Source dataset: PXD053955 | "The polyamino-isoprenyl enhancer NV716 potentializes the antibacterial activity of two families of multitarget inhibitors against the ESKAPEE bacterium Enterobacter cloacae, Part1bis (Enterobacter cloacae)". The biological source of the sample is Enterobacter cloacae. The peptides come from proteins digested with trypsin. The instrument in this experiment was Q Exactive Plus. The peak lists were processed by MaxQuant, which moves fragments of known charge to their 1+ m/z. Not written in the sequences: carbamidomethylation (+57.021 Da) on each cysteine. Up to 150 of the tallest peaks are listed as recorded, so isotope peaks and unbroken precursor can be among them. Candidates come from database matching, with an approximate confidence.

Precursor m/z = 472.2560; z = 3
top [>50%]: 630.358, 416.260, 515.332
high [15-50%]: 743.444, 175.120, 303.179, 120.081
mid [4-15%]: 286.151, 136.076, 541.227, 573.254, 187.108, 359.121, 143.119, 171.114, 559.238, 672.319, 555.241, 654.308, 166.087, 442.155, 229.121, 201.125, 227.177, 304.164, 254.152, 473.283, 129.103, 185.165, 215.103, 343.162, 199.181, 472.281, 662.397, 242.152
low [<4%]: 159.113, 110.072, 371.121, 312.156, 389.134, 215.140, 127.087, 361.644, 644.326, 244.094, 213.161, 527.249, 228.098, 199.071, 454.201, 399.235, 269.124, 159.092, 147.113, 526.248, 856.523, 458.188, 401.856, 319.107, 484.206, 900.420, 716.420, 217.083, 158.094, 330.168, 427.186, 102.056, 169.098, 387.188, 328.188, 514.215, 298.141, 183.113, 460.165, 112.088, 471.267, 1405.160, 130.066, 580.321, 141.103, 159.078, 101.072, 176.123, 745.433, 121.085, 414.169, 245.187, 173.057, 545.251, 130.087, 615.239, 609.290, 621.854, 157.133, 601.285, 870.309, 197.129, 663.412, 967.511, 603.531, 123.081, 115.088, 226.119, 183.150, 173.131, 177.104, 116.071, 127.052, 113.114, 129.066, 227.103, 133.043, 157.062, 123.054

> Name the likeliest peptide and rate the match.
VAGDDTLLDVIQR
P(correct): 0.99

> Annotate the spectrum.
y1 (175.120), y2 (303.179), y3 (416.260), y4 (515.332), y5 (630.358), y6 (743.444), y7 (856.523), b2 (171.114), b4 (343.162), b5 (458.188), b6 (559.238), b7 (672.319), y1-NH3 (158.094), y2-NH3 (286.151), y3-NH3 (399.235), b6-H2O (541.227), b7-H2O (654.308), a2 (143.119), a7 (644.326), int. AG (129.066), int. GD (173.057), int. VI-CO (185.165), int. DV-CO (187.108), int. TL-H2O (197.129), int. DT-H2O (199.071), int. LL-CO (199.181), int. LD-CO (201.125), int. VI (213.161), int. DV (215.103), int. TL (215.140), int. DT (217.083), int. LL (227.177), int. LD (229.121), int. IQ (242.152), int. AGD (244.094), int. DTL-H2O (312.156), int. LDV (328.188), int. DTL (330.168), int. AGDD (359.121), int. GDDT (389.134), immonium Q (101.072), immonium R-NH3 (112.088), y1 isotope (176.123)

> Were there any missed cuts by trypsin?
None.

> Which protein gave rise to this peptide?
Virulence factor SrfB (TUM16652_36060, A0ABD0BUJ0), residues 603 to 615; the same sequence is also encoded elsewhere (other genes: 12).